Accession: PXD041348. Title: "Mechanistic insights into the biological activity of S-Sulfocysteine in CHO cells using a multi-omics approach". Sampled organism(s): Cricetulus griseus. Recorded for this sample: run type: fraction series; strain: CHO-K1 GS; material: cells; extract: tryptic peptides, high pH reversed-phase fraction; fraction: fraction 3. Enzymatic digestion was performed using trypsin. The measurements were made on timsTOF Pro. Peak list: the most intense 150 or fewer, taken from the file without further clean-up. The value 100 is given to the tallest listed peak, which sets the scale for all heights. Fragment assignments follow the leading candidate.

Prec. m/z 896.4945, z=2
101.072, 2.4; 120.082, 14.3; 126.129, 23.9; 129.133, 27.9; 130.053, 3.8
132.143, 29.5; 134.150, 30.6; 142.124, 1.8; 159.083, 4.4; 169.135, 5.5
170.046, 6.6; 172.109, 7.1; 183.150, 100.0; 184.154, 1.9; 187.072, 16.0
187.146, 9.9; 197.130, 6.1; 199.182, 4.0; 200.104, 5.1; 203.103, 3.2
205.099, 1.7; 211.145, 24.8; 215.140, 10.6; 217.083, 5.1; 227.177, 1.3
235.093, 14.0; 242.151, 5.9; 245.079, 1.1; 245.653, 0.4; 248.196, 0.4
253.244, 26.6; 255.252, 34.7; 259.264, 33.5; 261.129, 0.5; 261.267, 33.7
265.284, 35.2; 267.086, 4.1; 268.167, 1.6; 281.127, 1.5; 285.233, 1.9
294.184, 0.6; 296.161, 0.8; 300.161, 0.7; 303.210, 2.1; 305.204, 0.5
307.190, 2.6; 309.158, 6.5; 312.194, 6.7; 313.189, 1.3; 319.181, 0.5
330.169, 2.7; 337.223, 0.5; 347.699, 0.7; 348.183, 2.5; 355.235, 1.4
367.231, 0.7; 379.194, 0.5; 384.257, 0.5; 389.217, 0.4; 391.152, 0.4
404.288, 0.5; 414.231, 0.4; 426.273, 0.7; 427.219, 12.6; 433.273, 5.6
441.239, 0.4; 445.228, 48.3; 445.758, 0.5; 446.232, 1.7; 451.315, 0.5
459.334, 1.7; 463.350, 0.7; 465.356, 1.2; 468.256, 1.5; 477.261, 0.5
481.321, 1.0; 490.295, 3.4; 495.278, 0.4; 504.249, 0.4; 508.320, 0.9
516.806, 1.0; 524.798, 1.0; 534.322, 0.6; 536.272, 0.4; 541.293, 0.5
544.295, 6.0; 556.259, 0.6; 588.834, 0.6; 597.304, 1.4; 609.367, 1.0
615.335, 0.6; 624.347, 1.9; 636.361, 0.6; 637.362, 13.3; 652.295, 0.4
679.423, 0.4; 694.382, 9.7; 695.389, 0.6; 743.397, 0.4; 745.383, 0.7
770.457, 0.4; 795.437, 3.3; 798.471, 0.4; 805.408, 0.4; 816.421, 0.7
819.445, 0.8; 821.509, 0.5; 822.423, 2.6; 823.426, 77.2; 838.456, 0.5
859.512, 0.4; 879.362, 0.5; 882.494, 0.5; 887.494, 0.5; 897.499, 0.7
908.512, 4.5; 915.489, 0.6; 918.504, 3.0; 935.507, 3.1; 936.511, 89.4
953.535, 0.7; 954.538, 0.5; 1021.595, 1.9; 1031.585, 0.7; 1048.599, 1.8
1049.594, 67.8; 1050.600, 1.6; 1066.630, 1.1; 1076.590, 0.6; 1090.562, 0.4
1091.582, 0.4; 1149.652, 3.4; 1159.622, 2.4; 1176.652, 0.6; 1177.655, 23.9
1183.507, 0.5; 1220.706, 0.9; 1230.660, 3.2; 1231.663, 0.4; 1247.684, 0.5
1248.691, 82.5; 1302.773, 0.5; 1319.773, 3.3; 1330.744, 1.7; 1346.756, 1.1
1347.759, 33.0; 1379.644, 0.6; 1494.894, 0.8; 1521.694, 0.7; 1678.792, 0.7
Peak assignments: 235.093 is y2 +TD, 445.228 is y4 +PL, 544.295 is y5 +V, 615.335 is y6 +A, 743.397 is y7 +Q, 433.273 is b1 +(+304.21)-Q, 490.295 is b2 +G, 637.362 is b3 +F, 694.382 is b4 +G, 823.426 is b5 +E, 936.511 is b6 +L, 1049.594 is b7 +L, 1177.655 is b8 +Q, 1248.691 is b9 +A, 1347.759 is b10 +V, 217.083 is y2-H2O, 330.169 is y3-H2O, 427.219 is y4-H2O, 918.504 is b6-H2O, 1031.585 is b7-H2O, 1330.744 is b10-NH3, 609.367 is a3, 795.437 is a5, 908.512 is a6, 1021.595 is a7, 1149.652 is a8, 1319.773 is a10, 887.494 is p-H2O 2+, 169.135 is internal VP-CO, 172.109 is internal QA-CO, 183.150 is internal PL-CO, 187.072 is internal GE, 187.146 is internal LT-CO, 197.130 is internal VP, 199.182 is internal LL-CO, 200.104 is internal QA, 205.099 is internal GF, 211.145 is internal PL, 215.140 is internal LT, 227.177 is internal LL, 242.151 is internal LQ, 268.167 is internal AVP, 312.194 is internal PLT, 313.189 is internal LQA, 355.235 is internal LLQ, 426.273 is internal LLQA, 101.072 is immonium Q, 120.082 is immonium F, 126.129 is reporter, 129.133 is reporter, 132.143 is reporter, 134.150 is reporter, 184.154 is internal PL-CO isotope, 446.232 is y4 isotope, 695.389 is b4 isotope, 1050.600 is b7 isotope
Interpretation: (+304.21)-QGFGELLQAVPLTD
Posterior probability: 0.99
Calculated monoisotopic mass: 1790.9739 Da | Share of listed intensity explained: 76% | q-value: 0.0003 | Protein: DNA repair nuclease/redox regulator APEX1 (APE, Q9Z2J2) | Location: 237-250 | Species: Cricetulus griseus | Cleavage: one end was not made by the enzyme